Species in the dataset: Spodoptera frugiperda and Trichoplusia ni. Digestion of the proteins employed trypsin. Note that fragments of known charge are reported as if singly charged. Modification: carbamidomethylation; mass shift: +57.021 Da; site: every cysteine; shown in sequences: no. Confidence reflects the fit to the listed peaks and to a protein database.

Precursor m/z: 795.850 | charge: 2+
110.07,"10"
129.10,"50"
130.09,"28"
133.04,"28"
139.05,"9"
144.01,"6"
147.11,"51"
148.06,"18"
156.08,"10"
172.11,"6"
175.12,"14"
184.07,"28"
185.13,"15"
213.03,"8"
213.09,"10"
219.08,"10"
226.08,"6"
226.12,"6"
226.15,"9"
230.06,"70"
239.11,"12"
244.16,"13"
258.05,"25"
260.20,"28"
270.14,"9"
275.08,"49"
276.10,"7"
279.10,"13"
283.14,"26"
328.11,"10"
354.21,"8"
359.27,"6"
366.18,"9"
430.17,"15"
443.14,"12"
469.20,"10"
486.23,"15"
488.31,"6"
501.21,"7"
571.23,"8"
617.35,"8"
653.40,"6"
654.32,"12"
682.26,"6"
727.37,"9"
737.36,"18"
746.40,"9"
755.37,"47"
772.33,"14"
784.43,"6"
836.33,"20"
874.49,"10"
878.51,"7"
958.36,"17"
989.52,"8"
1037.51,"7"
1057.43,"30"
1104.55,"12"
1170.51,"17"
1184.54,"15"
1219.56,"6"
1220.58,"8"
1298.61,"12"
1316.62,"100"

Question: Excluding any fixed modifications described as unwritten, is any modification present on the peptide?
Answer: Yes, this peptide has oxidation on M12.

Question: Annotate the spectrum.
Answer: 148.06 y1 +E | 279.10 y2 +M | 836.33 y8 | 486.23 b5 | 654.32 b7 +PA | 755.37 b8 +T | 1184.54 b12 | 772.33 y8-64 | 1170.51 y12-64 | 226.12 b3-17 | 469.20 b5-17 | 737.36 b8-18 | 727.37 a8

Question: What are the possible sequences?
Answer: KGGNEPATPGQM[Oxidation]AGME (0.99)

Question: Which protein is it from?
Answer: T-complex protein 1 subunit gamma (LOC118274007, A0A2H1VVJ7, Spodoptera frugiperda), residues 524 to 539.

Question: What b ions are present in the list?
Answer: b5, b7, b8 and b12.

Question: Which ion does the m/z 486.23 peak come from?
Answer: Ion: b5. m/z: 486.23. Corresponds to the first 5 residues (KGGNE), charge 1+.